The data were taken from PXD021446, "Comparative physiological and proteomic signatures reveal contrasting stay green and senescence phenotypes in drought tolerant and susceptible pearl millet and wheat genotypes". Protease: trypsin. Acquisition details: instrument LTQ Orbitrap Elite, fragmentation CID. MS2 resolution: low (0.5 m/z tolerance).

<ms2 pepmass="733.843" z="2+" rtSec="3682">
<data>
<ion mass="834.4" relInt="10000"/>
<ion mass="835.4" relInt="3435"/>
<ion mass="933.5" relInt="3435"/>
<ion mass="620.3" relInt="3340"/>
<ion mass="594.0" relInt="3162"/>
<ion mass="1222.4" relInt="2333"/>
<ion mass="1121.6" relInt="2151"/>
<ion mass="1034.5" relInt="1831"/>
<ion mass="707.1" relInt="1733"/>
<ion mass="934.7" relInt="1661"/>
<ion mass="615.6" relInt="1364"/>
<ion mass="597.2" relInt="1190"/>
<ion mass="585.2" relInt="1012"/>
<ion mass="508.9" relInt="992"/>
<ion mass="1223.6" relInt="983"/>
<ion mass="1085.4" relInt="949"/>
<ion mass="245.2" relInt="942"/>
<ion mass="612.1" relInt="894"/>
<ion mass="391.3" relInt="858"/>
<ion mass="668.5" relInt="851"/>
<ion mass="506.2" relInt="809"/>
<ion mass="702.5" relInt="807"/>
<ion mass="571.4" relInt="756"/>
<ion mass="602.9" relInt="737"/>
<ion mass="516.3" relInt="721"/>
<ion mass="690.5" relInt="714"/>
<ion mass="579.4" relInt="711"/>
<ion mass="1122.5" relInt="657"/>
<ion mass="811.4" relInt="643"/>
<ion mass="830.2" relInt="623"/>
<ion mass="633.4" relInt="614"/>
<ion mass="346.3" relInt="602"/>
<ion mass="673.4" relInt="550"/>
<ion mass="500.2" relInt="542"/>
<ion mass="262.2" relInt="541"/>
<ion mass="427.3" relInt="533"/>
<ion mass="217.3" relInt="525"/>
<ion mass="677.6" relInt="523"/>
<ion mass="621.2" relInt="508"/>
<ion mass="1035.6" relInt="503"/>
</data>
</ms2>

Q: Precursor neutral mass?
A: Neutral mass: 1465.671 Da; formula: (m/z − 1.00728) × 2.

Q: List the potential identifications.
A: IMTSTVDVNDESR, 99%

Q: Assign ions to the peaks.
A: y_7 = 834.4; y_7 isotope = 835.4; y_8 = 933.5; y_5 = 620.3; y_11 = 1222.4; y_10 = 1121.6; y_9 = 1034.5; y_9-H2O^2+ = 508.9; y_11 isotope = 1223.6; b_2 = 245.2; y_11^2+ = 612.1; y_3 = 391.3; y_12-H2O^2+ = 668.5; y_4 = 506.2; y_11-H2O^2+ = 602.9; b_5-H2O = 516.3; y_10 isotope = 1122.5; b_6 = 633.4; b_3 = 346.3; y_2 = 262.2; a_2 = 217.3; y_12^2+ = 677.6; y_5 isotope = 621.2; y_9 isotope = 1035.6

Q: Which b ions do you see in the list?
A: b2, b3 and b6.

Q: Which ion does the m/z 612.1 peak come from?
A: That's y_11^2+ at m/z 612.1, in other words the last 11 residues (TSTVDVNDESR), charge 2+.

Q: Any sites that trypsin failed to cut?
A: It has none.